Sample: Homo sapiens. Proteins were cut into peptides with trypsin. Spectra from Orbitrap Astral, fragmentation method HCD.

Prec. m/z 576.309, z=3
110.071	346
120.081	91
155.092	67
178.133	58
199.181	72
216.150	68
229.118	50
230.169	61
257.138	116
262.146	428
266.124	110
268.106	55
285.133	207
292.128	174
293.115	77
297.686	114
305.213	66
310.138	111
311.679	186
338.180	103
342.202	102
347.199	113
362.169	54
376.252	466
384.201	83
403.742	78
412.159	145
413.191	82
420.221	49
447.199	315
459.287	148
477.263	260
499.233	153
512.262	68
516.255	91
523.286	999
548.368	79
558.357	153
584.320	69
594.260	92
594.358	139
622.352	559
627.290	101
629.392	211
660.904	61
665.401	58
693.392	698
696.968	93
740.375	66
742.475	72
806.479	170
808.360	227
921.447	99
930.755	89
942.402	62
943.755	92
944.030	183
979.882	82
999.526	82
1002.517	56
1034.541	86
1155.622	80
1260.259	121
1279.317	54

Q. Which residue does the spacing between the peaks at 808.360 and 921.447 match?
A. They sit 113.087 apart, and that matches leucine or isoleucine (L/I) (residue mass 113.084).

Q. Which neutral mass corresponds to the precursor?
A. Mass (neutral) 1725.905 Da, computed as (m/z − 1.00728) × 3.

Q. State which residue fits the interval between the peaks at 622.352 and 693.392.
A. The spacing comes out at 71.040. That corresponds to alanine (A), residue mass 71.037.

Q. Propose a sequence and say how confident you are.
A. [+304.2071]-AM[+15.9949]VALIDVFHQY
Chance of being right: 99%
Other possibilities: n/a

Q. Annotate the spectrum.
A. H immonium 110.071, F immonium 120.081, internal ID 229.118, internal FH-CO 257.138, internal HQ 266.124, internal FH 285.133, y2-H2O 292.128, y2-NH3 293.115, intact tag 305.213, y2 310.138, internal LID 342.202, internal DVF 362.169, b1 376.252, internal VFH 384.201, internal FHQ 413.191, y3 447.199, b2-CH4SO 459.287, internal DVFH 499.233, internal VFHQ 512.262, b2 523.286, b3-CH4SO 558.357, y4 594.260, a3 594.358, b3 622.352, b4-CH4SO 629.392, a4 665.401, b4 693.392, b5-CH4SO 742.475, b5 806.479, y6 808.360, y7 921.447, y8 1034.541

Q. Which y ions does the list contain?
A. y2, y3, y4, y6, y7 and y8.

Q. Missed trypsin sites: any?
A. No missed sites.

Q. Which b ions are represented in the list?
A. b1, b2, b3, b4 and b5.